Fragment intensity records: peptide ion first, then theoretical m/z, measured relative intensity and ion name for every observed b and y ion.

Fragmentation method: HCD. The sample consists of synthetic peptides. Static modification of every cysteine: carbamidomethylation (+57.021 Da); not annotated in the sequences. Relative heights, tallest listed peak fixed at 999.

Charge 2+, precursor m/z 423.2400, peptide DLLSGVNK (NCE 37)
147.113 170 y1
229.118 513 b2
261.156 999 y2
342.202 28 b3
360.224 99 y3
417.246 295 y4
504.278 679 y5
617.362 385 y6

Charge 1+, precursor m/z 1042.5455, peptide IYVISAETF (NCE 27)
166.086 21 y1
267.134 103 y2
277.155 562 b2
376.223 999 b3
396.177 41 y3
467.214 19 y4
489.307 158 b4
554.246 51 y5
576.339 95 b5
647.376 130 b6
667.330 105 y6
766.398 26 y7
776.419 133 b7
877.467 72 b8

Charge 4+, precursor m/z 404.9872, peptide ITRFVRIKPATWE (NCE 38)
148.060 713 y1
186.124 74 b3++
215.139 74 b2
371.240 233 b3
371.241 233 b9+++
387.243 604 b6++
394.921 54 b10+++
428.603 79 b11+++
443.785 194 b7++
507.832 999 b8++
518.309 79 b4
556.359 142 b9++
591.877 304 b10++
617.377 76 b5
642.401 168 b11++
773.478 130 b6
886.562 285 b7

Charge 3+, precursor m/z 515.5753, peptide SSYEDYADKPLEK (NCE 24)
147.113 20 y1
175.071 186 b2
276.155 3 y2
307.697 10 y5++
338.135 3 b3
365.211 4 y6++
400.729 6 y7++
482.261 59 y8++
486.292 33 y4
539.774 90 y9++
582.204 7 b5
604.296 265 y10++
614.387 31 y5
685.827 999 y11++
729.343 241 y12++
800.451 28 y7
963.515 16 y8
1078.542 33 y9
1207.584 4 y10

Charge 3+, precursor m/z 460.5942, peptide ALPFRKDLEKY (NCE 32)
182.081 250 y1
185.128 196 b2
310.176 232 y2
439.219 25 y3
476.267 25 y7++
549.801 235 y8++
552.303 65 y4
598.327 999 y9++
667.330 29 y5
1098.594 29 y8

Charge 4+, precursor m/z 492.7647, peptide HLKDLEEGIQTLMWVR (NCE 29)
175.119 118 y1
230.637 14 y3++
251.150 59 b2
274.187 104 y2
296.157 54 y4++
368.703 12 b6++
460.267 538 y3
461.735 156 b8++
494.272 21 b4
518.277 214 b9++
573.303 19 y14+++
582.306 169 b10++
591.307 999 y4
607.356 16 b5
632.830 123 b11++
704.391 123 y5
736.399 38 b6
805.439 114 y6
865.441 36 b7
922.463 61 b8
1035.547 69 b9

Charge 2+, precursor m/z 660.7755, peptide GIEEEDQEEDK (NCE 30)
147.113 274 y1
171.113 842 b2
262.140 297 y2
300.155 211 b3
391.182 219 y3
429.198 101 b4
520.225 258 y4
575.723 65 y9++
648.284 309 y5
763.310 615 y6
892.353 642 y7
1021.396 829 y8
1150.438 999 y9

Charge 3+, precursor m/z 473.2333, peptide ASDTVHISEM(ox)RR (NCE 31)
159.076 240 b2
175.119 160 y1
239.631 120 y3++
274.103 27 b3
347.669 52 y5++
375.151 69 b4
404.211 117 y6++
472.740 596 y7++
474.219 15 b5
478.255 21 y3
522.274 318 y8++
572.798 641 y9++
611.278 17 b6
622.290 87 b11++
630.312 999 y10++
673.828 915 y11++
694.330 23 y5
724.362 14 b7
807.414 14 y6

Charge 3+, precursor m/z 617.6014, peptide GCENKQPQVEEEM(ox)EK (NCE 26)
147.113 20 y1
218.059 514 b2
347.102 88 b3
359.153 38 b6++
405.663 22 y6++
407.679 149 b7++
423.191 24 y3
455.197 83 y7++
461.145 34 b4
471.709 346 b8++
521.243 207 b9++
552.233 125 y4
567.753 999 y9++
589.240 140 b5
681.276 357 y5
695.830 165 y11++
717.298 877 b6
752.851 426 y12++
810.319 879 y6
814.351 61 b7
817.372 865 y13++
909.387 890 y7
942.410 174 b8
1037.446 74 y8
1041.478 67 b9
1134.498 265 y9
1262.557 24 y10

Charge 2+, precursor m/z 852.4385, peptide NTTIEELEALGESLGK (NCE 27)
147.113 73 y1
204.134 318 y2
216.098 493 b2
317.146 114 b3
317.218 190 y3
404.250 149 y4
559.272 116 b5
590.314 519 y6
703.398 196 y7
774.436 547 y8
903.478 764 y9
1016.562 536 y10
1145.605 405 y11
1274.647 999 y12
1488.779 251 y14

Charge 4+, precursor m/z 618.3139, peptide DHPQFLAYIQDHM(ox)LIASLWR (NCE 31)
175.119 179 y1
253.093 332 b2
313.140 44 b5++
361.198 184 y2
369.682 57 b6++
405.201 123 b7++
474.282 116 y3
478.204 278 b4
561.314 440 y4
571.811 161 y9++
625.273 879 b5
629.324 59 y10++
632.352 999 y5
693.353 250 y11++
733.347 45 b12++
738.357 406 b6
745.436 213 y6
749.895 576 y12++
806.864 286 b13++
809.394 717 b7
831.427 540 y13++
858.520 151 y7
863.406 314 b14++
866.946 589 y14++
972.457 270 b8
1005.555 102 y8

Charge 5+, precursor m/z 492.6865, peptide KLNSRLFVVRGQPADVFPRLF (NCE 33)
166.086 152 y1
242.186 11 b2
266.666 92 y4++
279.170 113 y2
300.185 4 b5++
340.200 29 y5++
430.261 11 b7++
435.271 45 y3
443.261 5 b4
466.949 153 b12+++
479.795 7 b8++
499.300 23 b13+++
522.979 62 b14+++
532.324 999 y4
561.321 742 b15+++
583.326 5 y15+++
594.344 35 b16+++
607.380 8 b10++
635.891 16 b11++
679.393 77 y5
699.920 58 b12++
783.965 13 b14++
841.478 659 b15++
891.013 15 b16++
893.488 10 y7

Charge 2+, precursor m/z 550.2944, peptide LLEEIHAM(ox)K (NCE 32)
147.113 104 y1
227.175 726 b2
251.626 7 y4++
294.148 127 y2
308.168 18 y5++
356.218 104 b3
365.185 253 y3
372.689 30 y6++
403.724 3 b7++
437.210 204 y7++
485.261 130 b4
493.752 459 y8++
502.244 411 y4
598.345 13 b5
615.328 258 y5
735.404 38 b6
744.371 360 y6
806.441 35 b7
873.413 999 y7
953.476 25 b8
986.498 194 y8

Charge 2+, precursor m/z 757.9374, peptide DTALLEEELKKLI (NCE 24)
217.082 45 b2
245.186 163 y2
288.119 190 b3
373.281 184 y3
401.203 301 b4
501.376 87 y4
514.287 144 b5
557.840 57 y9++
571.801 10 b10++
614.382 101 y10++
614.460 45 y5
635.848 58 b11++
643.330 87 b6
649.900 133 y11++
692.390 999 b12++
700.424 150 y12++
743.503 70 y6
772.372 40 b7
872.545 115 y7
901.415 103 b8
1001.588 196 y8
1014.499 136 b9
1114.672 164 y9
1142.594 43 b10
1227.756 26 y10
1270.689 107 b11
1298.793 16 y11